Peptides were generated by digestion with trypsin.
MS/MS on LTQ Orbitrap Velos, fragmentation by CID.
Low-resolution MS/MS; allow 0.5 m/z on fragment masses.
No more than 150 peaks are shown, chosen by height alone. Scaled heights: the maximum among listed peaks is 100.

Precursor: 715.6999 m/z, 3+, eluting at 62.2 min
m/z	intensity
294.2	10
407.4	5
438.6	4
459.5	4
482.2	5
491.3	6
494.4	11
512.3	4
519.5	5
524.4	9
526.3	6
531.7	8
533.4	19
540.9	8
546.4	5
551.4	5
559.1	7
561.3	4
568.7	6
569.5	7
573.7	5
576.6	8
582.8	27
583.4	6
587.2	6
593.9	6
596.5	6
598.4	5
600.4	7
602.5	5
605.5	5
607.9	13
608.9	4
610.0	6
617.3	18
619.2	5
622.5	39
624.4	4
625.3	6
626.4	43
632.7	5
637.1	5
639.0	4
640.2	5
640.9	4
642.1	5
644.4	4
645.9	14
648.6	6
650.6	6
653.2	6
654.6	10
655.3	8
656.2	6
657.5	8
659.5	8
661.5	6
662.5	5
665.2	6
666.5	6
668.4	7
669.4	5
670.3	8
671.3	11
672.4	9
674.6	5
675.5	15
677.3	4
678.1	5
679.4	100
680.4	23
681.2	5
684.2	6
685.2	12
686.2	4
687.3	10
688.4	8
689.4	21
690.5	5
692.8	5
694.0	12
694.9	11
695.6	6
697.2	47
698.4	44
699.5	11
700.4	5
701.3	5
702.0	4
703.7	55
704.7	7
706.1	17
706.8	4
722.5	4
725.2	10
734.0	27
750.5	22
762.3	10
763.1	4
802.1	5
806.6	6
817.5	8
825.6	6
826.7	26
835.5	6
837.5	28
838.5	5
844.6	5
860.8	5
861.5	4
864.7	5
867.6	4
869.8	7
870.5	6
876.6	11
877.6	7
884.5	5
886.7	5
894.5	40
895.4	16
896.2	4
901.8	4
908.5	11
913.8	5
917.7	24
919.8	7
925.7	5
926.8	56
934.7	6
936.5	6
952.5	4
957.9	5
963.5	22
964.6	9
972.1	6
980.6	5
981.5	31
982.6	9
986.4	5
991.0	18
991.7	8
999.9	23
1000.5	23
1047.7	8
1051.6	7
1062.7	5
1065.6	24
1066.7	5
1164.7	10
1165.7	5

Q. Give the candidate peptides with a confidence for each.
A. IADVHADLTEVSGSAGQSLFK [near certain]

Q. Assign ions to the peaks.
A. 294.2 is y2, 407.4 is y3, 494.4 is y4, 622.5 is y5, 679.4 is y6, 750.5 is y7, 837.5 is y8, 894.5 is y9, 981.5 is y10, 540.9 is y11++, 722.5 is b7, 835.5 is b8, 936.5 is b9, 1065.6 is b10, 533.4 is b10++, 1164.7 is b11, 582.8 is b11++, 626.4 is b12++, 734.0 is b15++, 762.3 is b16++, 826.7 is b17++, 926.8 is b19++, 999.9 is b20++, 963.5 is y10-H2O, 524.4 is b10-H2O++, 617.3 is b12-H2O++, 645.9 is b13-H2O++, 689.4 is b14-H2O++, 917.7 is b19-H2O++, 908.5 is a9, 817.5 is b8-H2O or b17-H2O++, 680.4 is y6 M+1, 838.5 is y8 M+1, 895.4 is y9 M+1, 964.6 is y10-H2O M+1, 982.6 is y10 M+1, 1066.7 is b10 M+1, 1165.7 is b11 M+1